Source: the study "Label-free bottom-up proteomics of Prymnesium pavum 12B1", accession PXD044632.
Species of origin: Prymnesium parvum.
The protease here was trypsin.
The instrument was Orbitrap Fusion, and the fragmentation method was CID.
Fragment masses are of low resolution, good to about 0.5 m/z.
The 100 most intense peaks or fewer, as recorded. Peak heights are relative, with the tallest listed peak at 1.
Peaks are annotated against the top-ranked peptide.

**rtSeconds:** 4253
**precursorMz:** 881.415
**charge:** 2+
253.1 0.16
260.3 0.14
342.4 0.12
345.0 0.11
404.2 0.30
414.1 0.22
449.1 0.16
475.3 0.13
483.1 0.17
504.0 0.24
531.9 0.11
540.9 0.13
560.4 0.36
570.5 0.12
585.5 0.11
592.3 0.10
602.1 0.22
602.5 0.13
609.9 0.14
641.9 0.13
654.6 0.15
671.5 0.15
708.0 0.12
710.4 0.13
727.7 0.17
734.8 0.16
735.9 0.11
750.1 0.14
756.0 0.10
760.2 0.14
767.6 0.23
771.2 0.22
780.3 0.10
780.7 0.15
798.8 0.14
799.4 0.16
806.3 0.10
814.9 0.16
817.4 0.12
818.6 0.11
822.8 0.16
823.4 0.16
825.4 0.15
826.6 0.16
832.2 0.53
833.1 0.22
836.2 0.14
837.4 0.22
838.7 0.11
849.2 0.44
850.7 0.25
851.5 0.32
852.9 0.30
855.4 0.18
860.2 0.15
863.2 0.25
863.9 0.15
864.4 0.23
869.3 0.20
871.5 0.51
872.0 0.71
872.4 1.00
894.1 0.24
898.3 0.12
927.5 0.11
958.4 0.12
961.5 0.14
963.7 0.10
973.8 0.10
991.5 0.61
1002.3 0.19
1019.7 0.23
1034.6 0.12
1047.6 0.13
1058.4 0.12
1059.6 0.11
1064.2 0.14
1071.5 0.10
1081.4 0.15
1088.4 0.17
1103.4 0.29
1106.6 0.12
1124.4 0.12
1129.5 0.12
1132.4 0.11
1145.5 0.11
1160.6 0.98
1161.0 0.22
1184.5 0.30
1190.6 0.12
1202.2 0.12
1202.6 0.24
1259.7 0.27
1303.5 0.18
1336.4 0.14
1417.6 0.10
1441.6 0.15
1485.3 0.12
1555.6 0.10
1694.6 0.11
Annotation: b3 (404.2); a4 (475.3); y5 (560.4); prec-H2O 2+ (872.4); y11 (1160.6); b11-H2O (1184.5); b11 (1202.6); y12 (1259.7); b13 (1417.6)
Possible peptides:
1) DC(cam)QVVGDDLTVTNPTK: 0.99
Molecular formula: C72H120N20O29S; Calculated mass: 1760.8251 Da; Cleavages seen: 5 of 15; Organism: Prymnesium parvum; Measured neutral mass: 1760.815 Da